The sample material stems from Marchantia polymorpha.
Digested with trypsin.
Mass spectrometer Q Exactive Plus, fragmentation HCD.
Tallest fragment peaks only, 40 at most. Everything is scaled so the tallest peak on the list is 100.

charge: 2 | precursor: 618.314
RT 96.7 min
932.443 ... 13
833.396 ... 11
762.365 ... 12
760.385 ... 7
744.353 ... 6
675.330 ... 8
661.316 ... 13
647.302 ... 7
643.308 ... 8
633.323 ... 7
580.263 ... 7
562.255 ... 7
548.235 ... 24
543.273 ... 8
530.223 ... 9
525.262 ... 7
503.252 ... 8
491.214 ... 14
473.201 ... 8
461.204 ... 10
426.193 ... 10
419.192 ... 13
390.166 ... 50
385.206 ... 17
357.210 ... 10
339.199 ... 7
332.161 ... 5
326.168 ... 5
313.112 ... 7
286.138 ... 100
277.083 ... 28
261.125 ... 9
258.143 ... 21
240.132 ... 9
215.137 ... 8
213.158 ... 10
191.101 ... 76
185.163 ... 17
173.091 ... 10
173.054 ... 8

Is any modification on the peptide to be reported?
Yes, list oxidation on M8.

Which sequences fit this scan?
GDIVSAIM[Oxidation]ELTA
Estimated probability: 0.99
Next best: none in contention

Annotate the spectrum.
191.101 is y2, 580.263 is y5, 173.054 is b2, 286.138 is b3, 385.206 is b4, 543.273 is b6, 173.091 is y2-18, 562.255 is y5-18, 675.330 is y6-18, 833.396 is y8-18, 525.262 is b6-18, 258.143 is a3, 357.210 is a4, 185.163 is internal-IV-28, 213.158 is internal-IV, 215.137 is internal-LT, 261.125 is internal-IM[Oxidation], 277.083 is internal-M[Oxidation]E, 332.161 is internal-AIM[Oxidation], 390.166 is internal-IM[Oxidation]E, 419.192 is internal-SAIM[Oxidation], 461.204 is internal-AIM[Oxidation]E, 491.214 is internal-M[Oxidation]ELT, 503.252 is internal-IM[Oxidation]EL